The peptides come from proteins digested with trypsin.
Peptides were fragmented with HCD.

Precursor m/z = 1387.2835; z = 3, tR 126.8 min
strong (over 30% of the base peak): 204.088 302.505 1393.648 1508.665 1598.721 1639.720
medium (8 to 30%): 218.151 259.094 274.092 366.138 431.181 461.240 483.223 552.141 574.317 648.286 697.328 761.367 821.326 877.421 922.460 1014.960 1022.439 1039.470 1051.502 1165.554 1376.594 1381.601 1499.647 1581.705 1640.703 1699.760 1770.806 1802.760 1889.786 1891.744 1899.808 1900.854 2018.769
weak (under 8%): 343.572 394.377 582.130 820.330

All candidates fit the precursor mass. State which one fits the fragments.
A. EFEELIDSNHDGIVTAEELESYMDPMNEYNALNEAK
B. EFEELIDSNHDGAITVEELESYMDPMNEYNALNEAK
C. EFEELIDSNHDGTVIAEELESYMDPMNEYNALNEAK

A, that is, EFEELIDSNHDGIVTAEELESYMDPMNEYNALNEAK. Matched fragment ions of the b and y series: 19 for A, 16 for B and 17 for C.

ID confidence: 98%
Identified fragments: 218.151: y2; 259.094: int(EE); 461.240: y4; 574.317: y5; 648.286: b5; 697.328: y12^2+; 761.367: b6; 922.460: y8; 1014.960: b18^2+; 1051.502: y9; 1165.554: y10; 1376.594: y12-NH3; 1381.601: precursor-NH3^3+; 1393.648: y12; 1499.647: b13; 1508.665: y13; 1581.705: b14-NH3; 1598.721: b14; 1639.720: y14; 1699.760: b15; 1770.806: b16; 1802.760: y15; 1889.786: y16